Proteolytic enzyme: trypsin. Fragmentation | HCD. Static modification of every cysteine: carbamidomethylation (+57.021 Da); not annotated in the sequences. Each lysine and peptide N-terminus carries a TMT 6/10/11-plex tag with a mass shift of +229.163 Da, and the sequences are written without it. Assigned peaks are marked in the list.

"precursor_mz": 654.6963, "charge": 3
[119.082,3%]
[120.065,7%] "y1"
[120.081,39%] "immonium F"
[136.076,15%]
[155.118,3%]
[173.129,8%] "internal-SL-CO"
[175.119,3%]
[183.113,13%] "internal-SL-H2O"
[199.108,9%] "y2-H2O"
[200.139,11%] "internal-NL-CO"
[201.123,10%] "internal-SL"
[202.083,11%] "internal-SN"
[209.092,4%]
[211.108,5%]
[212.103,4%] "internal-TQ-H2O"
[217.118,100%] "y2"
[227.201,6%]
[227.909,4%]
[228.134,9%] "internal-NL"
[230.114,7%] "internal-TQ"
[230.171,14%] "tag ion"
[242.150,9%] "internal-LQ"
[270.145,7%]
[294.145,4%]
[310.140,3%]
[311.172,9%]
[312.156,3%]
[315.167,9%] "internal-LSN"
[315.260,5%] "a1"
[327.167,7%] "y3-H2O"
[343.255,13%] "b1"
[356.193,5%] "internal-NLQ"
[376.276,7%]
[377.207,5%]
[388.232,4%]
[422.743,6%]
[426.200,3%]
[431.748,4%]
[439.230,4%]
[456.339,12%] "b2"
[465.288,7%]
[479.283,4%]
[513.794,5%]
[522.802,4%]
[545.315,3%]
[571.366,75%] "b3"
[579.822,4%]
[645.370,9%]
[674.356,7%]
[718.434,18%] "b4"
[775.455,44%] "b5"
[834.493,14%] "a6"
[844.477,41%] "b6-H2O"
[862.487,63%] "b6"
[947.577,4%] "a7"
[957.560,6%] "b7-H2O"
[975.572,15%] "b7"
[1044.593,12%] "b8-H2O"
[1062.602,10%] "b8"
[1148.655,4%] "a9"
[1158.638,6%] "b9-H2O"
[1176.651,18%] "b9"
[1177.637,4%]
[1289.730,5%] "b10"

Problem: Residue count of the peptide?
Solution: 16 amino acid residues.

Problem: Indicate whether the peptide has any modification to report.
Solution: No, nothing to report.

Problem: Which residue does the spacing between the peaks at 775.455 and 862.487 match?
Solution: gap=87.032; residue=serine (S); residue mass=87.032

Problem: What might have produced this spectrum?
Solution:
* LLDFGSLSNLQVTQPT (very high)

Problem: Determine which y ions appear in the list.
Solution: y1 and y2.

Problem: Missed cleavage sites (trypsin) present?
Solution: None were missed.

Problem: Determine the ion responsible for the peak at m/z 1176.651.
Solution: mz=1176.651; ion=b9; description=the first 9 residues (LLDFGSLSN), charge 1+